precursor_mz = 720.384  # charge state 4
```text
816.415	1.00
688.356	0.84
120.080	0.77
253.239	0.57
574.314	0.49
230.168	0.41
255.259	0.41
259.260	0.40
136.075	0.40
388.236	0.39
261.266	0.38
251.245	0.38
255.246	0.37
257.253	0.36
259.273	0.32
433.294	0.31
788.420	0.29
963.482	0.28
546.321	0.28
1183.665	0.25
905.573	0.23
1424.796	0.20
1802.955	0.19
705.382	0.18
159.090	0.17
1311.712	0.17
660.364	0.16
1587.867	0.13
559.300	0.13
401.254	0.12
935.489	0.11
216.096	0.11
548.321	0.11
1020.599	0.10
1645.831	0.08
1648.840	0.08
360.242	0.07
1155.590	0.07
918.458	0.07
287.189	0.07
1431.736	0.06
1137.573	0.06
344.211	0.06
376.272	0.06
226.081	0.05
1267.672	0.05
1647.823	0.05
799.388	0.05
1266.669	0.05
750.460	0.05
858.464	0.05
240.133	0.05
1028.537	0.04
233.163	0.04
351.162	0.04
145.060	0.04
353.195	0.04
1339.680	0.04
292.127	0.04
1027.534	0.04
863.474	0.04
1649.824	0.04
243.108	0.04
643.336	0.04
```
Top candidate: [+229.1629]-GTWNQFLSGAYLQYDK[+229.1629]N[+0.9840]GK[+229.1629]
How sure: 0.99
Modifications: a TMT 6/10/11-plex tag on the N-terminus, a TMT 6/10/11-plex tag on K16, deamidation on N17 and a TMT 6/10/11-plex tag on K19
Matched intensity: 62%
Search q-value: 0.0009
Measured neutral mass: 2877.507 Da
Interpreted peaks:
816.415 b5
688.356 b4
120.080 imm F
574.314 b3
230.168 intact tag
136.075 imm Y
388.236 b2
433.294 y2
788.420 a5
963.482 b6
546.321 a3
1183.665 y6
905.573 y4
1424.796 y8
1802.955 y12
159.090 imm W
1311.712 y7
660.364 a4
1587.867 y9
935.489 a6
216.096 internal SGA
548.321 y3
1020.599 y5
360.242 a2
287.189 b1
376.272 y1
799.388 b5-17
858.464 y11(2+)
145.060 internal SG
292.127 internal QY
243.108 internal NQ

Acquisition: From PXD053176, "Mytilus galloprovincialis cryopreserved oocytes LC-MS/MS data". Sample species: Mytilus galloprovincialis. Sample conditions: material: oocytes; multiplexed conditions: seawater control, DMSO 1.5 M, ethylene glycol 1.5 M, each cryoprotectant with flash freezing or monitored slow freezing; fraction: 7. Cleavage enzyme: trypsin. Analysis was carried out on LTQ Orbitrap Elite.